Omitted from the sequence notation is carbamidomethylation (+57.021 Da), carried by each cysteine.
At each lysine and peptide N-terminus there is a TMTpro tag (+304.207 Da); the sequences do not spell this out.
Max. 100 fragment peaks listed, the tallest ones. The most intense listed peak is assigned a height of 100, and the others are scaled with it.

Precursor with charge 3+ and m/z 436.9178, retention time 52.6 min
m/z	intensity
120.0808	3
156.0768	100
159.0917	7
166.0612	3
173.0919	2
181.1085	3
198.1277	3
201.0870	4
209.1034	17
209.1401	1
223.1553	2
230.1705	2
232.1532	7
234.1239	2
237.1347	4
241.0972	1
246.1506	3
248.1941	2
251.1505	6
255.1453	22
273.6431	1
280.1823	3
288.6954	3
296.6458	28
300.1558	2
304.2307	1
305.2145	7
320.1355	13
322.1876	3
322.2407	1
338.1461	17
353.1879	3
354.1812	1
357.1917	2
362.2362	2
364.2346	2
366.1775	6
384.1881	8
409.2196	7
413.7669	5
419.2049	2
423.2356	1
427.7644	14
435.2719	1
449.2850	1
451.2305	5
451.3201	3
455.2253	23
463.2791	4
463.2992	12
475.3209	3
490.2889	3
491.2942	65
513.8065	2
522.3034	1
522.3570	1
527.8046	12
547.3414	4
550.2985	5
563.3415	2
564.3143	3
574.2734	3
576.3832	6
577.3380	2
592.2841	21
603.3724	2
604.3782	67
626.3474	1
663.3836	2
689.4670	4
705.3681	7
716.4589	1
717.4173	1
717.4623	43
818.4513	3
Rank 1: WLLHAEVH
ID confidence: almost certain
Modified residues: only the fixed ones | Molecular formula: C56[13C]7H94N14[15N]2O14 | Calculated mass: 1307.7311 Da | Error: +0.4 ppm | Explained intensity: 85% | Protein's organism: Mus musculus | Termini: one end was not made by the enzyme
Ions assigned: 156.0768 (y1+); 159.0917 (W immonium); 173.0919 (AE-CO internal); 181.1085 (HA-CO internal); 201.0870 (AE internal); 209.1034 (HA internal); 223.1553 (LH-CO internal); 237.1347 (y2-H2O+); 251.1505 (LH internal); 255.1453 (y2+); 296.6458 (y5++); 300.1558 (AEV internal); 305.2145 (tag ion); 320.1355 (HAE-H2O internal); 322.1876 (LHA internal); 338.1461 (HAE internal); 353.1879 (y6++); 364.2346 (LLH internal); 366.1775 (y3-H2O+); 384.1881 (y3+); 427.7644 (b4++); 435.2719 (LLHA internal); 451.2305 (LHAE internal); 455.2253 (y4+); 463.2791 (b5++); 463.2992 (a1+); 491.2942 (b1+); 527.8046 (b6++); 574.2734 (y5-H2O+); 576.3832 (a2+); 577.3380 (b7++); 592.2841 (y5+); 604.3782 (b2+); 689.4670 (a3+); 705.3681 (y6+); 717.4623 (b3+); 818.4513 (y7+)

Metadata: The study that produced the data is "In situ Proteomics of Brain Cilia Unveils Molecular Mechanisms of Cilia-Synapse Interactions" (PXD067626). The origin of the sample is Mus musculus. Experimental condition: extract: streptavidin-enriched biotinylated proteins; fraction: fraction 7. Protease: trypsin. Precursors were fragmented using HCD.